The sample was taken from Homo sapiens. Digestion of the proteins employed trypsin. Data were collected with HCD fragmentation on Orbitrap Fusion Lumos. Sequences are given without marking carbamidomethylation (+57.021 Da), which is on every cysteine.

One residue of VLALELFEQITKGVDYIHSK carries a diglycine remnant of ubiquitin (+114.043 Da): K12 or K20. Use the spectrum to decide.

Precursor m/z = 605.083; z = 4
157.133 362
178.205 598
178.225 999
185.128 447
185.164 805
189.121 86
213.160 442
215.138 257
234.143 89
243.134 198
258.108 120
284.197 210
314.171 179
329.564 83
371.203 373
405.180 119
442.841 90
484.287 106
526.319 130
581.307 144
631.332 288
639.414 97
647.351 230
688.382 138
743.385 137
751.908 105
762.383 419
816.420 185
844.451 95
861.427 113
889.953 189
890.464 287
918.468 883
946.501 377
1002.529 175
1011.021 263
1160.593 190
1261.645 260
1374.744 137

Evidence: y3+ at 371.203, y6+ at 762.383 and y8+ at 918.468. Fits K12. Does not fit K20. Site = K12; peptide = VLALELFEQITK(gg)GVDYIHSK.

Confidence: 99%
Peak assignments: y2+ 234.143 | y3+ 371.203 | y4+ 484.287 | y5+ 647.351 | y6+ 762.383 | y8+ 918.468 | y9+ 1160.593 | y10+ 1261.645 | y10++ 631.332 | y11+ 1374.744 | y12++ 751.908 | y13++ 816.420 | y14++ 889.953 | y15++ 946.501 | y16++ 1011.021 | b2+ 213.160 | b3+ 284.197 | b5+ 526.319 | b6+ 639.414 | y12-NH3++ 743.385 | a2+ 185.164 | int LA-CO 157.133 | int LA 185.128 | int IT 215.138 | int LE 243.134 | int EQ 258.108 | int ALE 314.171